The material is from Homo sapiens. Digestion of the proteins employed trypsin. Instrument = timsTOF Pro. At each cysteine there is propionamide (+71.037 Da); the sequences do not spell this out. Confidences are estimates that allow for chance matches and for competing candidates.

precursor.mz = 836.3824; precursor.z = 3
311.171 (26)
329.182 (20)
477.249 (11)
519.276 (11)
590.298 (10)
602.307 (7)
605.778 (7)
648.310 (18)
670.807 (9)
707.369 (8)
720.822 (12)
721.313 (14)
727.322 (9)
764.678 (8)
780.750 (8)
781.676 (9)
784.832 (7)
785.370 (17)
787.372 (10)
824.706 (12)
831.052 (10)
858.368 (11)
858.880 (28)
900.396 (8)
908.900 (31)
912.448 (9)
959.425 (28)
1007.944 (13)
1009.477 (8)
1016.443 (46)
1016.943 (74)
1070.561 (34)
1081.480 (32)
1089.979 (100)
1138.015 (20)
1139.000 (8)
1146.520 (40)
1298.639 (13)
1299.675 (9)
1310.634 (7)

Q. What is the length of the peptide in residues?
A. Its length is 21 residues.

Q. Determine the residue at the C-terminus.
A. The residue is arginine (R).

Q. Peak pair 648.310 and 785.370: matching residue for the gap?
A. The peaks are 137.060 apart, matching histidine (H) with residue mass 137.059.

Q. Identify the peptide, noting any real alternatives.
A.
- NTLFNTTFETEEASHHEACVR	almost certain, 99%

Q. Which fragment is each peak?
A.
- 311.17: b3-H2O
- 329.18: b3
- 519.28: y4
- 590.30: b5
- 648.31: y5
- 764.68: y19 3+
- 784.83: y13 2+
- 785.37: y6
- 858.37: y14 2+
- 900.40: y15-NH3 2+
- 908.90: y15 2+
- 959.43: y16 2+
- 1007.94: y17-NH3 2+
- 1009.48: y8
- 1016.44: y17 2+
- 1016.94: y17 2+ M+1
- 1081.48: y18-NH3 2+
- 1089.98: y18 2+
- 1138.02: y19-NH3 2+
- 1146.52: y19 2+